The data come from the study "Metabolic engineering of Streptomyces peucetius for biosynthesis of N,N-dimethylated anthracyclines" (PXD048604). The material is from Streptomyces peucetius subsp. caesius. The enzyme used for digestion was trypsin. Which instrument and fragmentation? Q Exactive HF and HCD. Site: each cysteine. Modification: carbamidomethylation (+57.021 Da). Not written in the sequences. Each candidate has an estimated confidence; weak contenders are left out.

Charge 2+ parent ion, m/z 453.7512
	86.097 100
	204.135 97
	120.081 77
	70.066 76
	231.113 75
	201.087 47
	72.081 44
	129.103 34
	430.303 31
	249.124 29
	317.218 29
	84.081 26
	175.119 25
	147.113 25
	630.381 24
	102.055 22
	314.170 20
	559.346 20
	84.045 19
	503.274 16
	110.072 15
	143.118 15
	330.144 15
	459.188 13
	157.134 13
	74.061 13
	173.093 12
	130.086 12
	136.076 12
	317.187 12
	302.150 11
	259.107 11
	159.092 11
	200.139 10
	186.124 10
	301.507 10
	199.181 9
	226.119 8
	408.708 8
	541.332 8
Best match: EFAELIGK
Probability correct: 70%
Runners-up: EFAELLGK 30%
I/L variants: identical fragment masses.
Neutral mass: 905.488 Da
Fragment annotation for the first candidate: 147.11 [y1]; 204.14 [y2]; 317.22 [y3]; 430.30 [y4]; 559.35 [y5]; 630.38 [y6]; 129.10 [y1-H2O]; 130.09 [y1-NH3]; 186.12 [y2-H2O]; 541.33 [y5-H2O]; 259.11 [b2-H2O]; 330.14 [b3-H2O]; 459.19 [b4-H2O]; 102.06 [a1]; 249.12 [a2]; 173.09 [int(AE-CO)]; 201.09 [int(AE)]; 314.17 [int(AEL)]; 84.05 [immonium E-H2O]; 84.08 [immonium K-NH3]; 86.10 [immonium L/I]; 120.08 [immonium F]